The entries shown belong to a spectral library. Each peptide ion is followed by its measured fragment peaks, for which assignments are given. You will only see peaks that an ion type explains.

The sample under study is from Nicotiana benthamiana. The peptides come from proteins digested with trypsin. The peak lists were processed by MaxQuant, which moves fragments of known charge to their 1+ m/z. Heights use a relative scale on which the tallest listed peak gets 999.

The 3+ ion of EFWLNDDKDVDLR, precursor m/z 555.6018
```text
mz=120.08 intensity=620 id=immonium F
mz=159.09 intensity=998 id=immonium W
mz=175.12 intensity=149 id=y1+
mz=249.12 intensity=372 id=a2+
mz=288.20 intensity=999 id=y2+
mz=445.19 intensity=149 id=b3-H2O+
mz=617.32 intensity=292 id=y5+
mz=860.45 intensity=284 id=y7+
mz=975.47 intensity=261 id=y8+
mz=1072.50 intensity=155 id=y9-NH3+
mz=1089.52 intensity=808 id=y9+
mz=1202.60 intensity=693 id=y10+
mz=1371.65 intensity=194 id=y11-NH3+
mz=1388.68 intensity=403 id=y11+
```
Match confidence: almost certain